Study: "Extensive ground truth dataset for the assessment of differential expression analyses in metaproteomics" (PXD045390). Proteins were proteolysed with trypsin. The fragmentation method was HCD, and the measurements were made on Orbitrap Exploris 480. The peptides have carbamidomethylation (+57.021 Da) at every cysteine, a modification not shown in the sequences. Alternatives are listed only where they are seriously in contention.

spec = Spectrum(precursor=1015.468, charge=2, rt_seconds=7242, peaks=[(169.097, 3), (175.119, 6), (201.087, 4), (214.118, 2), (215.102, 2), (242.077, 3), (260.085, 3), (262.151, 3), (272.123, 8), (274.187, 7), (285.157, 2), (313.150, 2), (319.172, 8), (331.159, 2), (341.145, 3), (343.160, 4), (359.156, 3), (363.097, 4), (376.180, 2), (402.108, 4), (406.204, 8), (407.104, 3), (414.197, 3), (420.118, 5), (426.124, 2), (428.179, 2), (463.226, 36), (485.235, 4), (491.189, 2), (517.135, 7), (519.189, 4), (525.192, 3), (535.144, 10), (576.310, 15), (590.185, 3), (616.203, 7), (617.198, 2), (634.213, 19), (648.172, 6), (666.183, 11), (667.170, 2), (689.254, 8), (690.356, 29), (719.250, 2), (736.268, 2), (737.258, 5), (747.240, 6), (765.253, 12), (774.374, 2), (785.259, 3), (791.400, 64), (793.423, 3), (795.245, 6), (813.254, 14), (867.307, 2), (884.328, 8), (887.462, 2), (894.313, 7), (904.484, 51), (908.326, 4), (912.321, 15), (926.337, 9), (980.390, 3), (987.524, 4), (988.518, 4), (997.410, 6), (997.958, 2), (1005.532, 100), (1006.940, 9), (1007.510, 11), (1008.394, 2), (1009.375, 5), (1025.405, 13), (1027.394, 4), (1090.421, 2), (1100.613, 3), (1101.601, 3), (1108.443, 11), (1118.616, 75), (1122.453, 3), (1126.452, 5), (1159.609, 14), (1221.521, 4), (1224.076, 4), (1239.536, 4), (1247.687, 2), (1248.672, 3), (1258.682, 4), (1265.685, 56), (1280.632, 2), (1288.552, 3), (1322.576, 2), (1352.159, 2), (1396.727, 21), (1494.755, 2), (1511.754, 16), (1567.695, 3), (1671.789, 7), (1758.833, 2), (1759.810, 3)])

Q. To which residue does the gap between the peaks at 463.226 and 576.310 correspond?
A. Difference 113.084, in line with leucine or isoleucine (L/I) (residue mass 113.084).

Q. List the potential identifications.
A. VN(deam)GSCDMFLTLTNLGSGSR (98%)

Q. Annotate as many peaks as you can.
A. 175.12 y_1, 215.10 b_2, 262.15 y_2, 272.12 b_3, 285.16 internal NLG, 319.17 y_3, 331.16 a_4, 341.15 b_4-18, 359.16 b_4, 363.10 internal SCD, 406.20 y_4, 407.10 internal CDM, 420.12 internal N(deam)GSC, 463.23 y_5, 491.19 a_5, 519.19 b_5, 576.31 y_6, 616.20 b_6-18, 634.21 b_6, 690.36 y_7, 737.26 a_7, 747.24 b_7-18, 765.25 b_7, 774.37 y_8-17, 791.40 y_8, 884.33 a_8, 887.46 y_9-17, 894.31 b_8-18, 904.48 y_9, 912.32 b_8, 987.52 y_10-18, 997.41 a_9, 1005.53 y_10, 1025.41 b_9, 1100.61 y_11-18, 1108.44 b_10-18, 1118.62 y_11, 1126.45 b_10, 1221.52 b_11-18, 1239.54 b_11, 1265.69 y_12, 1322.58 b_12-18, 1396.73 y_13, 1511.75 y_14, 1671.79 y_15

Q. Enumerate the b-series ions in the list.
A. b2, b3, b4, b5, b6, b7, b8, b9, b10 and b11.

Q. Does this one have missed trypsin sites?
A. Missed cleavages: none.

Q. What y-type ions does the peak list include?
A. y1, y2, y3, y4, y5, y6, y7, y8, y9, y10, y11, y12, y13, y14 and y15.

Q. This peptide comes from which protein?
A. Outer membrane lipoprotein omp19 (RL4441, Q1MAV8, Rhizobium johnstonii), residues 95 to 113; the same sequence is also encoded elsewhere (other genes: 12).